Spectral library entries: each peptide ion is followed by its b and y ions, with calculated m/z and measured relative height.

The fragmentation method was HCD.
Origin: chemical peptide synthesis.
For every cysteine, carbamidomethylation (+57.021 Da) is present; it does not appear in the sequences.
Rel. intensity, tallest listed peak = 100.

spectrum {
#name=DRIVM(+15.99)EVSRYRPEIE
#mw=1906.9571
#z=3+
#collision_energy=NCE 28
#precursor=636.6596
Peak m/z	relative abundance	label
818.9218	29	y13 2+
806.4043	10	y6
762.3798	29	y12 2+
760.3658	29	b6
712.8456	10	y11 2+
711.3695	19	b11 2+
631.3232	95	b5
574.8066	100	y9 2+
551.7873	10	b9 2+
487.2399	10	y4
484.2878	5	b4
481.7563	5	y7 2+
380.6866	10	b6 2+
272.1353	14	b2
261.1445	10	y2
148.0604	24	y1
}

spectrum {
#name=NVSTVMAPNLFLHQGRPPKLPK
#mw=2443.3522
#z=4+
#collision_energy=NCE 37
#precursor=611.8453
Peak m/z	relative abundance	label
1417.8427	12	y12
1270.7743	17	y11
1157.6902	51	y10
1022.0878	9	y18 2+
1020.6313	26	y9
972.5536	14	y17 2+
907.0334	32	y16 2+
892.5727	29	y8
871.5148	77	y15 2+
822.9885	19	y14 2+
765.9670	12	y13 2+
709.4250	20	y12 2+
679.4501	28	y6
635.8907	15	y11 2+
581.3456	17	y15 3+
579.3488	20	y10 2+
357.2496	10	y3
301.1506	7	b3
244.1656	100	y2
214.1186	58	b2
147.1128	47	y1
}

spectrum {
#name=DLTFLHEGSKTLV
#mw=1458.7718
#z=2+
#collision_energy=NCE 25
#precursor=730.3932
Peak m/z	relative abundance	label
1231.6681	4	y11
1229.6161	5	b11
1130.6205	6	y10
1128.5684	17	b10
1000.4734	7	b9
983.5520	11	y9
913.4414	4	b8
870.4680	34	y8
856.4199	12	b7
733.4091	14	y7
727.3774	13	b6
672.8797	18	y12 2+
671.8537	100	b12 2+
616.3377	33	y11 2+
615.3117	62	b11 2+
604.3665	12	y6
590.3184	11	b5
565.8138	13	y10 2+
564.7878	8	b10 2+
547.3450	2	y5
492.2797	4	y9 2+
477.2344	11	b4
460.3130	5	y4
435.7376	5	y8 2+
332.2180	7	y3
330.1660	21	b3
231.1703	21	y2
229.1183	18	b2
118.0863	1	y1
}

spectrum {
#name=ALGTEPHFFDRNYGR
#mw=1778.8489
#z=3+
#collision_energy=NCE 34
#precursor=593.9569
Peak m/z	relative abundance	label
927.4431	2	y7
854.9131	5	y14 2+
798.3711	100	y13 2+
769.8604	9	y12 2+
719.3365	7	y11 2+
665.3478	6	y5
654.8152	68	y10 2+
606.2889	8	y9 2+
537.7594	6	y8 2+
509.2467	4	y4
464.2252	2	y7 2+
427.2138	1	b8 2+
343.1976	1	b4
333.1775	2	y5 2+
242.1499	3	b3
185.1284	14	b2
175.1190	9	y1
}

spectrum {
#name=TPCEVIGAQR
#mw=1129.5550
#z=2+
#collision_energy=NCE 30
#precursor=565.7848
Peak m/z	relative abundance	label
1029.5146	3	y9
932.4619	50	y8
772.4312	38	y7
700.3334	3	b6
643.3886	40	y6
587.2494	13	b5
544.3202	51	y5
515.2609	100	y9 2+
488.1810	15	b4
466.7346	15	y8 2+
431.2361	51	y4
374.2146	3	y3
359.1384	5	b3
303.1775	5	y2
199.1077	12	b2
175.1190	6	y1
}

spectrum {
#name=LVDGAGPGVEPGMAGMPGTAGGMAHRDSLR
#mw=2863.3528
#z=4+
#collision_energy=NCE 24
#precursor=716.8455
Peak m/z	relative abundance	label
1439.6658	3	b16
1308.6252	7	b15
1180.5667	2	b13
1049.5262	7	b12
985.4613	9	y20 2+
936.9349	3	y19 2+
908.4242	2	y18 2+
895.4520	13	b10
884.7407	1	y28 3+
842.9039	13	y17 2+
807.3854	24	y16 2+
803.7122	3	y25 3+
784.7050	3	y24 3+
778.8746	4	y15 2+
766.4094	7	b9
713.3544	100	y14 2+
700.3242	2	y21 3+
667.3409	3	b8
664.8281	5	y13 2+
657.3099	30	y20 3+
636.3173	2	y12 2+
585.7935	1	y11 2+
550.2749	2	y10 2+
519.5855	2	y15 3+
513.2667	2	b6
475.9054	28	y14 3+
456.2453	4	b5
375.2350	1	y3
328.1867	1	b3
213.1598	2	b2
}

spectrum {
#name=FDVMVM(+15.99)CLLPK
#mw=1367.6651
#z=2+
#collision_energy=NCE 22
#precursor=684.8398
Peak m/z	relative abundance	label
1222.5669	1	b10
1221.6040	5	y10
1125.5142	53	b9
1106.5770	17	y9
1012.4301	19	b8
1007.5087	61	y8
899.3460	2	b7
876.4681	63	y7
777.3997	50	y6
739.3154	6	b6
630.3643	15	y5
611.3057	1	y10 2+
592.2800	14	b5
553.7922	53	y9 2+
504.2580	12	y8 2+
493.2115	17	b4
470.3337	2	y4
438.7377	4	y7 2+
362.1711	47	b3
357.2496	30	y3
263.1026	29	b2
244.1656	100	y2
147.1128	5	y1
}

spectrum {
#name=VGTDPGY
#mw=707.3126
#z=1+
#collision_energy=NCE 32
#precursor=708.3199
Peak m/z	relative abundance	label
527.2460	7	b6
470.2245	4	b5
451.1823	8	y4
373.1718	8	b4
336.1554	100	y3
239.1026	5	y2
182.0812	2	y1
157.0972	5	b2
}

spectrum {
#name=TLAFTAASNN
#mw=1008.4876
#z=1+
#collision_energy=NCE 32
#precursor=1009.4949
Peak m/z	relative abundance	label
676.3665	6	b7
605.3293	15	b6
577.2576	7	y6
534.2922	14	b5
476.2100	9	y5
433.2445	18	b4
405.1729	15	y4
334.1357	26	y3
286.1761	100	b3
247.1037	27	y2
215.1390	71	b2
133.0608	8	y1
}